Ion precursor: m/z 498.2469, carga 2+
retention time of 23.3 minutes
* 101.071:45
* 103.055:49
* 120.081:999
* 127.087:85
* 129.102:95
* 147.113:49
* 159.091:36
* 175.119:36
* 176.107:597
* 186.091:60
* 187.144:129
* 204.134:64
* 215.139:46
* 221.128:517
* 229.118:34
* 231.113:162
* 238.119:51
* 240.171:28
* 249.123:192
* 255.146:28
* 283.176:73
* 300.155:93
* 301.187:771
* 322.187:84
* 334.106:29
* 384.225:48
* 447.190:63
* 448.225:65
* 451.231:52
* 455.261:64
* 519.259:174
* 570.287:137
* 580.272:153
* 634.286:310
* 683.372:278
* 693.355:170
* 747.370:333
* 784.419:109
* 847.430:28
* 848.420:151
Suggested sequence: FTLDAM[Oxidation]PGK [very strong]
PTMs: oxidation on M6
Elemental formula: C44H70N10O14S
Theoretical neutral mass: 994.4794 Da
Precursor mass error: -0.1 ppm
Explained intensity: 77%
Bonds covered: 8 of 8
From protein: Flagellar biosynthesis protein FlhA (flhA, Q18CZ8)
Protein's organism: Clostridioides difficile
Precursor neutral mass: 994.479 Da
Labelled peaks:
* 101.071:45 unknown
* 103.055:49 unknown
* 120.081:999 F immonium
* 127.087:85 unknown
* 129.102:95 y1-H2O
* 147.113:49 y1
* 159.091:36 unknown
* 175.119:36 unknown
* 176.107:597 unknown
* 186.091:60 unknown
* 187.144:129 internal TL-CO
* 204.134:64 y2
* 215.139:46 internal TL
* 221.128:517 a2
* 229.118:34 internal LD
* 231.113:162 b2-H2O
* 238.119:51 unknown
* 240.171:28 unknown
* 249.123:192 b2
* 255.146:28 unknown
* 283.176:73 y3-H2O
* 300.155:93 internal LDA
* 301.187:771 y3
* 322.187:84 unknown
* 334.106:29 internal DAM[Oxidation]
* 384.225:48 y4-CH4SO
* 447.190:63 internal LDAM[Oxidation]
* 448.225:65 y4
* 451.231:52 unknown
* 455.261:64 y5-CH4SO
* 519.259:174 y5
* 570.287:137 y6-CH4SO
* 580.272:153 unknown
* 634.286:310 y6
* 683.372:278 y7-CH4SO
* 693.355:170 unknown
* 747.370:333 y7
* 784.419:109 y8-CH4SO
* 847.430:28 unknown
* 848.420:151 y8

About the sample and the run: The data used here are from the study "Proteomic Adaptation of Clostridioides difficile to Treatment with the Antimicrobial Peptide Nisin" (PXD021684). The sample material stems from Clostridioides difficile 630. Recorded for this sample: strain: 630Δerm; genotype: wild type; material: cells; medium: brain heart infusion; treatment: none (control, before nisin); time: 0 min; extract: membrane fraction; method: Q Exactive, top10 DDA. Peptides were produced with trypsin as the protease. The peptide ions were fragmented by HCD.